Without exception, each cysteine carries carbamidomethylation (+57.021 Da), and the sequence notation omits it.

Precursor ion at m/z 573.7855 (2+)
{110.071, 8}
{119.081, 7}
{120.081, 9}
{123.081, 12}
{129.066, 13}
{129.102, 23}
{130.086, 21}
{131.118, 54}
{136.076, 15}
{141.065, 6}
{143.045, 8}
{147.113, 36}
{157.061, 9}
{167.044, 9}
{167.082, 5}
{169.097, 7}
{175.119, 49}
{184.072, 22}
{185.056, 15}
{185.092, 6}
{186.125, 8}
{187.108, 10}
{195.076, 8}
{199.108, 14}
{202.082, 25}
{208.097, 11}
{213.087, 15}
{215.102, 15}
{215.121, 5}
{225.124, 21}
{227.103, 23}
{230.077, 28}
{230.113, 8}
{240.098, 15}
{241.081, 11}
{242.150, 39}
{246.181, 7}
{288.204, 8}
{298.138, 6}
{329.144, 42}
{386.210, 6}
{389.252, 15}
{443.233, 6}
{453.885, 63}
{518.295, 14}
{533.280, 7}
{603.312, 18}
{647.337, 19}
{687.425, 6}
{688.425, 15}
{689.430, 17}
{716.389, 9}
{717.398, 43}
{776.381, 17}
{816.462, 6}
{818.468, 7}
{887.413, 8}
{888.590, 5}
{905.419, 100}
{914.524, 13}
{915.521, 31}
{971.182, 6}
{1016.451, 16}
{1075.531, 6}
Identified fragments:
175.12 → y1 +R
288.20 → y2 +L
389.25 → y3 +T
518.30 → y4 +E
647.34 → y5 +E
776.38 → y6 +E
905.42 → y7 +E
242.15 → b2 +LQ
887.41 → y7-18
1016.45 → y8-17
225.12 → b2-17
Candidate: LQEEEETLR
Chance of being right: 99%
Modifications: none | Calculated monoisotopic mass: 1145.5564 Da | Precursor mass error: +0.0 ppm | Explained intensity: 28% | Protein match: Chaperone protein ClpB 2 (clpB2, O34209) | Organism: Synechococcus elongatus | Neutral mass: 1145.556 Da

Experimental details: The sample under study is from Synechococcus elongatus PCC 7942 = FACHB-805. Sample details: strain: PCC 7942; material: cells; genotype: sucrose export strain (CscB-SPS); extract: streptavidin-enriched biotinylated proteins; comparison: RpaA-APEX2 bait versus parent strain without fusion. Digest: trypsin. Instrument | Q Exactive. Where isotope peaks gave a fragment's charge, it was converted to its singly charged m/z.